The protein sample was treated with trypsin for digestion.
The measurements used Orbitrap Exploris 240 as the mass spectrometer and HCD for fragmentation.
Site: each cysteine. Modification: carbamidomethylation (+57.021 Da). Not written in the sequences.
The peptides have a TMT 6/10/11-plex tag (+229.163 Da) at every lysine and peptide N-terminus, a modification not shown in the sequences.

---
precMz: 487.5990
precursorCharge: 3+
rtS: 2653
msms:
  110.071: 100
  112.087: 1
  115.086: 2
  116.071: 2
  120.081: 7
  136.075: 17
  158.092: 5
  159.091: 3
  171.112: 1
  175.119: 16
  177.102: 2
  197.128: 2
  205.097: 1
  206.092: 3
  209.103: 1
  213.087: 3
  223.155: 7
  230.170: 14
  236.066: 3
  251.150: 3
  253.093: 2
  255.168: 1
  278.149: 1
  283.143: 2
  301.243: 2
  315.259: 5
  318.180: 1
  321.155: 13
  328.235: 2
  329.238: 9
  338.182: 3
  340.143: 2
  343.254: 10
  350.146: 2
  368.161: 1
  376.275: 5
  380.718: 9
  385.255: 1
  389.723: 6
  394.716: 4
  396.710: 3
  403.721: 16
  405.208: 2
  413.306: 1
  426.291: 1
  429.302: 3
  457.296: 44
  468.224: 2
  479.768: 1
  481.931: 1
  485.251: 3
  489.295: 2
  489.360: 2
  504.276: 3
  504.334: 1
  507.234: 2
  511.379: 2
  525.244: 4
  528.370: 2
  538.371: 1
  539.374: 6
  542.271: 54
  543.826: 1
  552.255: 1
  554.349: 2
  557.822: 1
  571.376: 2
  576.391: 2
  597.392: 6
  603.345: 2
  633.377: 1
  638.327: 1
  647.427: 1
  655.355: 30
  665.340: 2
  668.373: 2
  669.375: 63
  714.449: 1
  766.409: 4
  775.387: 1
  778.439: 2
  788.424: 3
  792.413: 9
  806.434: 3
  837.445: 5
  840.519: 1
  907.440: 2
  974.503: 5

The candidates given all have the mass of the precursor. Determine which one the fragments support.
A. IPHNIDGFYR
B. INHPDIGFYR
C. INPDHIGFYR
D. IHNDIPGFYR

Selected: C, INPDHIGFYR.

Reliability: 99%
Peaks accounted for: y1 175.119 | y2 338.182 | y3 485.251 | y4 542.271 | y5 655.355 | y6 792.413 | y6²⁺ 396.710 | y7 907.440 | b1 343.254 | b2 457.296 | b3 554.349 | b4 669.375 | b5 806.434 | b5²⁺ 403.721 | y1-NH3 158.092 | y2-NH3 321.155 | y3-NH3 468.224 | y4-NH3 525.244 | y5-NH3 638.327 | y6-NH3 775.387 | b5-H2O 788.424 | b5-H2O²⁺ 394.716 | b7-H2O²⁺ 479.768 | a1 315.259 | a2 429.302 | a5 778.439 | internal-IG 171.112 | internal-GF-CO 177.102 | internal-GF 205.097 | internal-PD 213.087 | internal-HI-CO 223.155 | internal-HI 251.150 | internal-DH 253.093 | internal-IGF 318.180 | internal-PDH 350.146 | internal-GFY 368.161 | immonium H 110.071 | immonium R-NH3 112.087 | immonium F 120.081 | immonium Y 136.075 | cleaved tag 230.170
Probable second peptide in the scan: VPLVAMHHAYVVTER [z=4] - y3 405.208 | b2 426.291 | y4 504.276 | b3 539.374 | y5 603.345 | y6 766.409 | y7 837.445 | b6 840.519 | y8 974.503